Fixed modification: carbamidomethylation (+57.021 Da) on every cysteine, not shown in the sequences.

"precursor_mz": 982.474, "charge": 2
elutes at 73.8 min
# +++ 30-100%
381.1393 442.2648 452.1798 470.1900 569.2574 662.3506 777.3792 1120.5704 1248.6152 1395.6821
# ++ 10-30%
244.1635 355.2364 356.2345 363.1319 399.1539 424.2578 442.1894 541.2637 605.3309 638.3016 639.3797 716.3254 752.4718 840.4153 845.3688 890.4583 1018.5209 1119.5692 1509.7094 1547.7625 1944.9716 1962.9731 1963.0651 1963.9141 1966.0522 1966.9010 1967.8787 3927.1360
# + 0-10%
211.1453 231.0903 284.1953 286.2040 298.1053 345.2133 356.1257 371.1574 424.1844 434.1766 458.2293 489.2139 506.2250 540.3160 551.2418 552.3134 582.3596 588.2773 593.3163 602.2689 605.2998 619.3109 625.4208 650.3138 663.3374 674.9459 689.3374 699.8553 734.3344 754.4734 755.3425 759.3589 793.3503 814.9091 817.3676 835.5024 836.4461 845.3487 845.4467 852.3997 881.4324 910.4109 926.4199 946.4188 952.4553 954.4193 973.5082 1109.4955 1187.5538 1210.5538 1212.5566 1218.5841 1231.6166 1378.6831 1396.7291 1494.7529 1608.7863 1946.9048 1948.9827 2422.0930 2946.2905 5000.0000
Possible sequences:
1. [Gln->pyro-Glu]-QGETAVFETKIDGYPTPK 90%
PTMs: cyclisation to pyroglutamate on the N-terminus | Calculated monoisotopic mass: 1962.9575 Da | Share of listed intensity explained: 49% | Backbone bonds with an ion: 14 of 17 | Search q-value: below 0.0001 | Residues whose order the peaks leave open: Q1-E3, P17-K18
Marked peaks:
ion	m/z
y2	244.1635
b3	298.1053
y3	345.2133
a4	371.1574
b4-H2O	381.1393
b4	399.1539
y4-H2O	424.2578
y4	442.2648
b5-H2O	452.1798
b5	470.1900
a6	541.2637
b6-H2O	551.2418
b6	569.2574
y5	605.3309
y6	662.3506
b7	716.3254
y7-H2O	759.3589
y7	777.3792
b8	845.3688
b16-NH3++	852.3997
y8	890.4583
b9	946.4188
y11-NH3	1231.6166
y12-NH3	1378.6831

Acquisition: Sampled organism(s): Adineta vaga. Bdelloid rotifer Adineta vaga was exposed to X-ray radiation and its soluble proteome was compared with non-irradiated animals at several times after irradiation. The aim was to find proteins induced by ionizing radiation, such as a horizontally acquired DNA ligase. Recorded for this sample: material: whole animal soluble protein extract. Proteolysis: trypsin. Acquisition instrument: timsTOF Pro.